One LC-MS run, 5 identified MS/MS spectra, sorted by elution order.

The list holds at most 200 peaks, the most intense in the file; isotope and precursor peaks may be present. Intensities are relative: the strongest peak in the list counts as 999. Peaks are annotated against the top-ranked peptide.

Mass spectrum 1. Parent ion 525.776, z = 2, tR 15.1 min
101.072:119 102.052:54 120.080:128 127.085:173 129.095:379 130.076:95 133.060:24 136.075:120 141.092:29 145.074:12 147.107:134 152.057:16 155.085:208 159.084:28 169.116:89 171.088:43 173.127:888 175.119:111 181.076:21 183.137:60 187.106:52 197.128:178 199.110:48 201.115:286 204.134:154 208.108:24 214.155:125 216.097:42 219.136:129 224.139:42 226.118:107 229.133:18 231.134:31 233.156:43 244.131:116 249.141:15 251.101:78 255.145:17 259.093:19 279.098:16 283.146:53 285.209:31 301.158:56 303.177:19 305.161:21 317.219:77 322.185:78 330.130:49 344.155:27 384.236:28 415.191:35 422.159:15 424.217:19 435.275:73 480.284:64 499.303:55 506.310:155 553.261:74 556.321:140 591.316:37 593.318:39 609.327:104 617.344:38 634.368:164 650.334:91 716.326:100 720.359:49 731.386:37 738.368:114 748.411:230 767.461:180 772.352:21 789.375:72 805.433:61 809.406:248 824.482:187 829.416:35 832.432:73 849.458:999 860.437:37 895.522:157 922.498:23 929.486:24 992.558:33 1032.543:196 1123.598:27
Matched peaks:
ion	m/z
y2	204.134
y3	317.219
y4	480.284
y5	609.327
y5^2+	305.161
y6	738.368
y7	809.406
y8	922.498
y2-17	187.106
y5-18	591.316
y6-18	720.359
b2-18	224.139
b4-18	424.217
b5-18	553.261
b6-18	716.326
b7-18	829.416
a1	101.072
a2	214.155
imm Y	136.075
Candidate peptides:
1) QIAEEYLGK, very high, 99%

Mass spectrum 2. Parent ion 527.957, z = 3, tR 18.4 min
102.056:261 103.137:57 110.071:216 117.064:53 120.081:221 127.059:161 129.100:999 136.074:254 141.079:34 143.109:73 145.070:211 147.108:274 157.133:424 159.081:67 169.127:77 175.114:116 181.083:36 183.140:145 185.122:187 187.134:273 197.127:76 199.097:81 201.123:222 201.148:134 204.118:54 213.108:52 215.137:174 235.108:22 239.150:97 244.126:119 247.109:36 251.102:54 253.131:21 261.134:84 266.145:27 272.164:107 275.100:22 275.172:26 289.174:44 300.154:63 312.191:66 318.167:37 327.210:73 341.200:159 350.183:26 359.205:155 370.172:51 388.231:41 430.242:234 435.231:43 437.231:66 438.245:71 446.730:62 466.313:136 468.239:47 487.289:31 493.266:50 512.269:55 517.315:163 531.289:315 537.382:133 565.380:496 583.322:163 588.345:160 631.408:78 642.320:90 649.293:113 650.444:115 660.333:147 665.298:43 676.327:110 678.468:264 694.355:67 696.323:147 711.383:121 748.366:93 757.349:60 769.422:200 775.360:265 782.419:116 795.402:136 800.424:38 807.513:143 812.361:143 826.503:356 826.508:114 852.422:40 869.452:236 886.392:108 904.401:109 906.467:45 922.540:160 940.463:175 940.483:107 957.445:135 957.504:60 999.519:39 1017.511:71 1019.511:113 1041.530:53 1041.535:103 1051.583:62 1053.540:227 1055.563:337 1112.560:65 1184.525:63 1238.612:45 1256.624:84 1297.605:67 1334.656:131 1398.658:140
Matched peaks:
ion	m/z
y3	359.205
y4	430.242
y5	531.289
y5^2+	266.145
y6	660.333
y7	775.360
y8	904.401
b4	466.313
b5	565.380
b6	678.468
b7	807.513
b8	922.540
b9	1051.583
y6-18	642.320
y7-18	757.349
y8-18	886.392
b2-17	239.150
b2-17^2+	120.081
imm E	102.056
Candidate peptides:
1) VRPLVLEDETASPR, very high, 99%

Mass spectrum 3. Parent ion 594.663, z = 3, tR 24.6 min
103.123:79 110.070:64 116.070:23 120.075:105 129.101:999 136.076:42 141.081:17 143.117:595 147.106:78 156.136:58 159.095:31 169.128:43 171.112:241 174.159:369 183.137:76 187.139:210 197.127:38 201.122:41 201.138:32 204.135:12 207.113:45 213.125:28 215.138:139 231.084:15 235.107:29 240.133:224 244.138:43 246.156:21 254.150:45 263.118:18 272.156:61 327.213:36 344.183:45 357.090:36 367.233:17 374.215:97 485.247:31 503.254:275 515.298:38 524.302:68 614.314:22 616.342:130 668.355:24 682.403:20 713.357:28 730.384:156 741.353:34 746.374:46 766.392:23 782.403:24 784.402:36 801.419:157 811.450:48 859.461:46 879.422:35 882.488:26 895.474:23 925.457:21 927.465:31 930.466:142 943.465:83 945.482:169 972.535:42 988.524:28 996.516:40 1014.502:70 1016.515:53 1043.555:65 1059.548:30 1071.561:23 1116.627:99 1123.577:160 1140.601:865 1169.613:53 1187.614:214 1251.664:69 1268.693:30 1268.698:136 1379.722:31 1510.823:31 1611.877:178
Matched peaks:
ion	m/z
y2	246.156
y3	374.215
y4	503.254
y5	616.342
y6	730.384
y7	801.419
y8	930.466
y9	1043.555
y10	1140.601
y11	1268.698
y13	1510.823
y14	1611.877
b2	171.112
y4-18	485.247
y6-17	713.357
y7-17	784.402
y10-17	1123.577
y11-17	1251.664
y12-18	1379.722
b3-18	254.150
b4-18	367.233
a2	143.117
int. TL-18	197.127
int. VT	201.122
int. TL	215.138
int. TLE	344.183
Candidate peptides:
1) AVTLEKPIEANIEQAR, very high, 99%

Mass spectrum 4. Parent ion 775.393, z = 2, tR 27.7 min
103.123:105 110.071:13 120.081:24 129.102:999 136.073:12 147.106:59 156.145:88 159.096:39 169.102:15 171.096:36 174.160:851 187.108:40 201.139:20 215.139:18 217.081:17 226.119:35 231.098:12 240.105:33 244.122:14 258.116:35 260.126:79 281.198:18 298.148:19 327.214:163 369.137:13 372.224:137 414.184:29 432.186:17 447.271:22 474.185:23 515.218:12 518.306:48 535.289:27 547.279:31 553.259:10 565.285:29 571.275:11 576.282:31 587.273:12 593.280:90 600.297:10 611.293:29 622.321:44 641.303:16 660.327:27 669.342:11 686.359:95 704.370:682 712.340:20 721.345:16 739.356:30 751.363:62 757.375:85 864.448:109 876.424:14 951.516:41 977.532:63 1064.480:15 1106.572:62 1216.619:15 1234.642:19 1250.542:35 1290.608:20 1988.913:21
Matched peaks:
ion	m/z
y3	372.224
y4	535.289
y5	622.321
y6	751.363
y7	864.448
y8	977.532
y9	1106.572
y10	1234.642
b2	187.108
y1-18	129.102
y10-18	1216.619
Candidate peptides:
1) VSEQEILESYPQK, high, 90%

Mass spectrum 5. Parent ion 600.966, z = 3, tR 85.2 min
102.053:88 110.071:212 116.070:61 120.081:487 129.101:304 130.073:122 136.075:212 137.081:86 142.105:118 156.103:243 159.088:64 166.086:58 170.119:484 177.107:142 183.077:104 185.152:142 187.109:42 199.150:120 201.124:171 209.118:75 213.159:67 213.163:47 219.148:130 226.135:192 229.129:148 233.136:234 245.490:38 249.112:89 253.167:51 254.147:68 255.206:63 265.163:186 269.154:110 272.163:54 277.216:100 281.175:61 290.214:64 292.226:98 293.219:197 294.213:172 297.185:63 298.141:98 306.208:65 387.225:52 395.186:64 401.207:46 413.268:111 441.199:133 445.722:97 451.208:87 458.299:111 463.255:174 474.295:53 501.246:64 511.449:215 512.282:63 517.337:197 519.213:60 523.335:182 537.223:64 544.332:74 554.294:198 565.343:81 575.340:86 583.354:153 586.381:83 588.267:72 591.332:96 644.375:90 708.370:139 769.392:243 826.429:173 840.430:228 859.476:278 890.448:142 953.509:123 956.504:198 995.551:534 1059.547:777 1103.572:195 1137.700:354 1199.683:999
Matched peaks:
ion	m/z
y3^2+	229.129
y4	554.294
y7	769.392
y8	840.430
y9	953.509
b4	441.199
b5	588.267
imm F	120.081
imm Y	136.075
Candidate peptides:
1) (-17.03)-QESLFPYLAGSAPYFK, high, 90%

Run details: Digestion enzyme: trypsin.